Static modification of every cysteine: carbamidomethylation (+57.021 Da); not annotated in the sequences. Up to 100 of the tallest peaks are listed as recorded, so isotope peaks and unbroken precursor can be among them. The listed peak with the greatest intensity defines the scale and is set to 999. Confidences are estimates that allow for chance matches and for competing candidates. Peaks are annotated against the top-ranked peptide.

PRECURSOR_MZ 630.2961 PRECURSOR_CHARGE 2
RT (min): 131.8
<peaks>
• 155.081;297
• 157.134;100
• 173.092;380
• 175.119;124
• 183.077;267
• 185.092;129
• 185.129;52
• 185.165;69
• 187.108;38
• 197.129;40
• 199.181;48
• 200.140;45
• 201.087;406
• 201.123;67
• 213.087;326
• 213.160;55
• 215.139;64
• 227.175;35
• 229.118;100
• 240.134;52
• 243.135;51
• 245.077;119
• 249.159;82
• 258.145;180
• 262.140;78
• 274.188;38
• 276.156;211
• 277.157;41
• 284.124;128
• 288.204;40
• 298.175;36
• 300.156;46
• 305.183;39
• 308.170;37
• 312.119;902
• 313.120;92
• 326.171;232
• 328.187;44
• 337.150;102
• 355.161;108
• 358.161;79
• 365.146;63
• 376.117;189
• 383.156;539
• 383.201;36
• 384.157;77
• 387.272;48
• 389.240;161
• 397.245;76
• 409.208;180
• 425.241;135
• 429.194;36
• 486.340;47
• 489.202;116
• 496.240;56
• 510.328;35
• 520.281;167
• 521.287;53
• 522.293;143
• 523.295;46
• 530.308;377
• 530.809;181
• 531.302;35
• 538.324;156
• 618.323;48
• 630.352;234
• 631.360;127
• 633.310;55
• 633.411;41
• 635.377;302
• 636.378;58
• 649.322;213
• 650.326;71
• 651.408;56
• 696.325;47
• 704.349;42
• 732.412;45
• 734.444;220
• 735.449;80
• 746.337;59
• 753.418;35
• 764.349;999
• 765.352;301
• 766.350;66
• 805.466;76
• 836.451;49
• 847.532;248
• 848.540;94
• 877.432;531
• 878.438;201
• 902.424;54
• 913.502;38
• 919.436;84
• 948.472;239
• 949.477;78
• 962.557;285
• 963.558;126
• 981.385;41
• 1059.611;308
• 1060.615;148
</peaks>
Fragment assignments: 764.349 [y6], 312.119 [b3], 383.156 [b4], 877.432 [y7], 765.352 [y6 13C], 155.081 [a2], 183.077 [b2], 948.472 [y8], 649.322 [y5], 276.156 [y2], 878.438 [y7 13C], 376.117 [internal-DEM], 258.145 [y2-H2O], 520.281 [y4], 389.240 [y3], 284.124 [a3], 245.077 [internal-DE], 489.202 [internal-LDEM], 355.161 [a4], 157.134 [internal-AL-CO], 229.118 [internal-LD], 313.120 [b3 13C], 358.161 [internal-LDE], 949.477 [y8 13C], 384.157 [b4 13C], 650.326 [y5 13C], 201.123 [internal-LD-CO], 766.350 [y6 13C2], 215.139 [internal-LE-CO], 365.146 [b4-H2O], 746.337 [y6-H2O], 496.240 [b5], 521.287 [y4 13C], 185.129 [internal-AL], 243.135 [internal-LE], 300.156 [internal-ALD], 277.157 [y2 13C]
Top candidate: [Gln->pyro-Glu]-QAEALDEMLEK [99%]
Monoisotopic mass: 1258.5751 Da
Matched intensity: 50%
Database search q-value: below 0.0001
Protein match: Adenylate kinase (adk, O66490)
Residues: 89-99
Precursor neutral mass: 1258.578 Da
Likely co-fragmented peptide: AEPDLVLIFDK, 2+, precursor 630.35. Ions: 201.087 [b2], 262.140 [y2], 409.208 [y3], 522.293 [y4], 635.377 [y5], 734.444 [y6], 847.532 [y7], 962.557 [y8], 1059.611 [y9]

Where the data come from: Species of origin: Aquifex aeolicus. Experimental condition: strain: VF5; material: cells; medium: SME mineral medium with thiosulfate under H2/CO2; time: late exponential phase; extract: total protein extract (5% SDS), S-Trap digestion. Proteins were digested with trypsin. For these measurements the instrument was Q Exactive and fragmentation was done by HCD.